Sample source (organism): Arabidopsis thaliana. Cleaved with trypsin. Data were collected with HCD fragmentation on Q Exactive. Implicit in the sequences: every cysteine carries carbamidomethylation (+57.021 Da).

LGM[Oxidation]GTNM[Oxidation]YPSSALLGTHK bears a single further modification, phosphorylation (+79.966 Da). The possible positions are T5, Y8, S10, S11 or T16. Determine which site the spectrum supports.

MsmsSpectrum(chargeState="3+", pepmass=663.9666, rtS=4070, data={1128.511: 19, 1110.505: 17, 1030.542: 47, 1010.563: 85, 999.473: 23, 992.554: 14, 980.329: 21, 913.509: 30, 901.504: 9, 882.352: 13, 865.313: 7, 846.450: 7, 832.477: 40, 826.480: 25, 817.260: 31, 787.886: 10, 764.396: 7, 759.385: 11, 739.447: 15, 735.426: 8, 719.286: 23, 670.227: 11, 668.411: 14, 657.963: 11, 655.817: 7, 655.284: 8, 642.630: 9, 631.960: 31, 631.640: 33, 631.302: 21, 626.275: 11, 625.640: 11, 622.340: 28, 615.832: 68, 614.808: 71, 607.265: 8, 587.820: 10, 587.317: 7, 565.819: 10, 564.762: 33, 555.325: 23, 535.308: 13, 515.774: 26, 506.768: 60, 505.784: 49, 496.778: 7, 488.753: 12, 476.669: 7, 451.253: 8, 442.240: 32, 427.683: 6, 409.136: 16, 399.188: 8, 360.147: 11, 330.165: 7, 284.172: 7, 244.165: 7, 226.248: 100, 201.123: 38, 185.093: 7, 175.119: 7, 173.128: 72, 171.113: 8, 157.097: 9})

Checked against y(11)^2 at 587.317, b(6) at 670.227 and b(7) at 817.260: T5 fits, no fit for Y8. Ion(s) y(10)^2 at 505.784, b(7) at 817.260 and y(10) at 1010.563: match for T5, no match for S10. Fits T5, not S11: y(10)^2 at 505.784, b(7) at 817.260 and y(10) at 1010.563. The modification is placed on T5, which gives LGM[Oxidation]GT[Phospho]NM[Oxidation]YPSSALLGTHK.

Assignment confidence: 99%
Annotated peaks: 171.113 -> b(2), 284.172 -> y(2), 442.240 -> y(4), 496.778 -> y(10)-H2O^2, 505.784 -> y(10)^2, 555.325 -> y(5), 587.317 -> y(11)^2, 607.265 -> y(16)^3, 626.275 -> y(17)^3, 631.302 -> precursor-H3PO4^3, 631.640 -> precursor-H3PO4^3 iso1, 642.630 -> precursor-CH4SO^3, 657.963 -> precursor-H2O^3, 668.411 -> y(6), 670.227 -> b(6), 719.286 -> b(7)-H3PO4, 739.447 -> y(7), 787.886 -> y(15)-H3PO4^2, 817.260 -> b(7), 826.480 -> y(8), 882.352 -> b(8)-H3PO4, 913.509 -> y(9), 980.329 -> b(8), 992.554 -> y(10)-H2O, 1010.563 -> y(10)